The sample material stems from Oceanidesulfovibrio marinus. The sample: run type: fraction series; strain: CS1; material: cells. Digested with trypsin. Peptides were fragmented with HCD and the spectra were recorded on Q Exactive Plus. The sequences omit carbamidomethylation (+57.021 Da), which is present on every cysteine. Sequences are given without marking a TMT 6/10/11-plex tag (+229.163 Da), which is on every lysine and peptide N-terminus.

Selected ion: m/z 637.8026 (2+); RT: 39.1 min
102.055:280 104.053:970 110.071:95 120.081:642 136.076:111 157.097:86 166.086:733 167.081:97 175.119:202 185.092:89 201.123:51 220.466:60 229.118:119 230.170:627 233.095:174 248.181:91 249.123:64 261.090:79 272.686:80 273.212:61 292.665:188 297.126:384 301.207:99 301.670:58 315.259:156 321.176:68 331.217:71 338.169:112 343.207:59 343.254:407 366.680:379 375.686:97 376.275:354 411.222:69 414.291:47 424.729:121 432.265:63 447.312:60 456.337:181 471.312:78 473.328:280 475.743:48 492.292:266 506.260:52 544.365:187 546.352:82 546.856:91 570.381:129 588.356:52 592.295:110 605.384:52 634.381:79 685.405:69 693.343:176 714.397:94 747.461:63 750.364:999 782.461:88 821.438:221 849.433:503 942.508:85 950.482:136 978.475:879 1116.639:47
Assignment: TTCTGVEMF
P(correct): 99%
Mods: only the fixed ones | Molecular formula: C51[13C]4H88N11[15N]O18S2 | Matched intensity: 58% | Bonds covered: 8 of 8 | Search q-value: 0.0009 | Peptide ends: one end was not made by the enzyme
Assignments:
  102.055 E immonium
  104.053 M immonium
  120.081 F immonium
  157.097 internal GV
  166.086 y1
  201.123 internal VE-CO
  229.118 internal VE
  230.170 cleaved tag
  233.095 internal EM-CO
  261.090 internal EM
  297.126 y2
  331.217 b1
  432.265 b2
  592.295 b3
  693.343 b4
  750.364 b5
  821.438 a6
  849.433 b6
  950.482 a7
  978.475 b7